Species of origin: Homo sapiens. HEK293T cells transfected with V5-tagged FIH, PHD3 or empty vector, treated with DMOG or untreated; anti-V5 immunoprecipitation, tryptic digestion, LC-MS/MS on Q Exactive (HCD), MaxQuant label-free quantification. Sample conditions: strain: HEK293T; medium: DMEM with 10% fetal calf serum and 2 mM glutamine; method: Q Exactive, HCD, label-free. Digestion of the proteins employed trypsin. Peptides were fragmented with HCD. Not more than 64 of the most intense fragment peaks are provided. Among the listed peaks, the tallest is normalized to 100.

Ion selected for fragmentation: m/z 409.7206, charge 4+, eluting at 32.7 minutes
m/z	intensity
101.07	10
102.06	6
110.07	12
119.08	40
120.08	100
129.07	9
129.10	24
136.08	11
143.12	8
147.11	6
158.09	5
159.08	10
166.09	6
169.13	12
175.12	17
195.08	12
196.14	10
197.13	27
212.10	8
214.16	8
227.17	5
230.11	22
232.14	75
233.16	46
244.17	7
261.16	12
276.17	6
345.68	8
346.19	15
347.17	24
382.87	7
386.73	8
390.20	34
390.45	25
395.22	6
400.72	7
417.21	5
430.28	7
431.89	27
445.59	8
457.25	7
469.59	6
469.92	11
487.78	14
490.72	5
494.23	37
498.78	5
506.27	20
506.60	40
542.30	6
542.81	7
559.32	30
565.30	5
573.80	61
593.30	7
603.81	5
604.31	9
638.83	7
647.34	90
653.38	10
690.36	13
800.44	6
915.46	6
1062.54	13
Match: TQIFGDRKPVFDGR - 99%
PTMs: none | Mass error: +0.2 ppm | Explained intensity: 59% | Source protein: Protein argonaute-2 (AGO2, Q9UKV8) | Position in protein: 84-97 | Taxon: Homo sapiens | Observed mass: 1634.853 Da | Order not fixed by the main ion series: T1-Q2, G5-D6, R7-K8
Peak identities:
101.07	10	imm(Q)
102.06	6	none
110.07	12	none
119.08	40	none
120.08	100	imm(F)
129.07	9	none
129.10	24	none
136.08	11	none
143.12	8	none
147.11	6	none
158.09	5	y1-NH3
159.08	10	none
166.09	6	none
169.13	12	PV-CO internal
175.12	17	y1
195.08	12	none
196.14	10	none
197.13	27	PV internal
212.10	8	b2-H2O
214.16	8	none
227.17	5	none
230.11	22	b2
232.14	75	y2
233.16	46	IF-CO internal
244.17	7	none
261.16	12	IF internal
276.17	6	none
345.68	8	y6++
346.19	15	none
347.17	24	y3
382.87	7	y10+++
386.73	8	none
390.20	34	none
390.45	25	none
395.22	6	none
400.72	7	y7-H2O++
417.21	5	none
430.28	7	none
431.89	27	y11+++
445.59	8	none
457.25	7	GDRK internal
469.59	6	y12+++
469.92	11	none
487.78	14	y8++
490.72	5	none
494.23	37	y4
498.78	5	none
506.27	20	none
506.60	40	none
542.30	6	none
542.81	7	none
559.32	30	none
565.30	5	none
573.80	61	y10++
593.30	7	y5
603.81	5	none
604.31	9	none
638.83	7	y11-NH3++
647.34	90	y11++
653.38	10	none
690.36	13	y6
800.44	6	y7-H2O
915.46	6	none
1062.54	13	none